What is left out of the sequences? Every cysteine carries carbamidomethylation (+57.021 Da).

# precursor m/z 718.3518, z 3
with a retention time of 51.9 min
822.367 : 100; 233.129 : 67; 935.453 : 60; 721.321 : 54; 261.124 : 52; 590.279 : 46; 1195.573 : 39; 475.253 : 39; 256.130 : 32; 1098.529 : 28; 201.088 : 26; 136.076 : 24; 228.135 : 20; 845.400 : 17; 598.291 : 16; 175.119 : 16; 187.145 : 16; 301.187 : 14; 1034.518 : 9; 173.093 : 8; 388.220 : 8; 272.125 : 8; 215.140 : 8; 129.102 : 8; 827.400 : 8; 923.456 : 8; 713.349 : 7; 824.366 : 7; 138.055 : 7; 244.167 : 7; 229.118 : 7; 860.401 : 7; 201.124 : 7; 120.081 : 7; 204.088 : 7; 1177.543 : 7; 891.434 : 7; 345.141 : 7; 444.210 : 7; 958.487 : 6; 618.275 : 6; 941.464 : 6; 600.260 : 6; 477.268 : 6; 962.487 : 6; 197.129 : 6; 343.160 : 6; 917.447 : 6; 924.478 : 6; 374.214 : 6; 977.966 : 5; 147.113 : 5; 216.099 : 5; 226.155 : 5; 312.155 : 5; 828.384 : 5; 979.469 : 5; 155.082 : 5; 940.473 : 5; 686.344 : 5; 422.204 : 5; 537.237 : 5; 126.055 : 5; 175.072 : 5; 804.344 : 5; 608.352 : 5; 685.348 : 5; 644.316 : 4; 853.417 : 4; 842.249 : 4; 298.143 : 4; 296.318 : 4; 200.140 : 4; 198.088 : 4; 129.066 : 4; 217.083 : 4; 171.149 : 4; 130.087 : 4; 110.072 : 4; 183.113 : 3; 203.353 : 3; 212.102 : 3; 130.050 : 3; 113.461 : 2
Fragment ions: 129.102 y1-H2O | 130.087 y1-NH3 | 136.076 imm. Y | 147.113 y1 | 155.082 int. GP | 175.072 b2 | 187.145 int. LT-CO | 197.129 int. LT-H2O | 200.140 int. VQ-CO | 201.124 int. DI-CO | 215.140 int. LT | 217.083 int. TD | 226.155 y2-H2O | 228.135 int. VQ | 229.118 int. DI | 233.129 int. PY-CO | 244.167 y2 | 256.130 b3-H2O | 261.124 int. PY | 301.187 y3 | 343.160 int. DIN | 345.141 int. QTD | 388.220 y4 | 444.210 int. VQTD | 475.253 y5 | 590.279 y6 | 598.291 y11++ | 600.260 b6-H2O | 618.275 b6 | 713.349 b7-H2O | 721.321 y7 | 822.367 y8 | 827.400 b8-H2O | 828.384 b8-NH3 | 845.400 b8 | 917.447 y9-H2O | 935.453 y9 | 941.464 b9-NH3 | 958.487 b9 | 1098.529 y10 | 1195.573 y11
Peptide candidates:
1. SSVQTDINLPYLTMDSSGPK, probability 0.99
Mods: none
Monoisotopic mass: 2152.0358 Da
Error: -1.0 ppm
Explained intensity: 75%
Protein match: Stress-70 protein, mitochondrial (HSPA9, P38646)
Protein's organism: Homo sapiens
Neutral mass: 2152.034 Da
Order not fixed by the main ion series: V3-D6, I7-N8

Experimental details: Species: Homo sapiens. Peptides were fragmented with HCD.